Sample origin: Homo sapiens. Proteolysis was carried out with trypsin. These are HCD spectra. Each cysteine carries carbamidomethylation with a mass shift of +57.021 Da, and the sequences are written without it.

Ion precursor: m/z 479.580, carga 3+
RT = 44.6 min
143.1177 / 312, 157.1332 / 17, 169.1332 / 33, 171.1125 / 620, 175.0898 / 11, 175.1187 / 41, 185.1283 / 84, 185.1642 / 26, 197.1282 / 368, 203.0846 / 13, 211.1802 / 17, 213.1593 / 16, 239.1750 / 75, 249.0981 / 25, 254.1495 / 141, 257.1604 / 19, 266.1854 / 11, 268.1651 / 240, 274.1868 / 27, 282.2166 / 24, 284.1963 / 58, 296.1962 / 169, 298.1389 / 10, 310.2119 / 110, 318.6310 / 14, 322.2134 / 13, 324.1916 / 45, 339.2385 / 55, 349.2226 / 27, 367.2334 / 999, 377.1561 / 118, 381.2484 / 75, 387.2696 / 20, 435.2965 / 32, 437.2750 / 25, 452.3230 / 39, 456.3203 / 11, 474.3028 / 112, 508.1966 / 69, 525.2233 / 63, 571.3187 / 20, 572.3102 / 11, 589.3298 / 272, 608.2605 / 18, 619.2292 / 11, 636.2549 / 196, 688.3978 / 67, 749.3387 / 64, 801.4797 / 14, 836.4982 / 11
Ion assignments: {"175.1187": "y1 +R", "274.1868": "y2 +V", "387.2696": "y3 +I", "474.3028": "y4 +S", "589.3298": "y5 +D", "688.3978": "y6 +V", "801.4797": "y7 +L", "249.0981": "b2 +(pyro)-QH", "377.1561": "b3 +Q", "508.1966": "b4 +M", "636.2549": "b5 +Q", "318.6310": "b5(2+)", "749.3387": "b6 +L", "257.1604": "y2-NH3", "571.3187": "y5-H2O", "619.2292": "b5-NH3", "608.2605": "a5", "525.2233": "internal-HQMQ"}
Suggested sequence: (pyro)-QHQMQLVDSIVR
Estimated probability: 99%
Modified residues: cyclisation to pyroglutamate on the N-terminus
Chemical formula: C61H101N19O19S
Monoisotopic mass: 1435.7242 Da
Explained intensity: 24%
Protein match: Nucleoprotein TPR (TPR, P12270)
Neutral mass: 1435.718 Da
Residues the ladder does not order: Q1-H2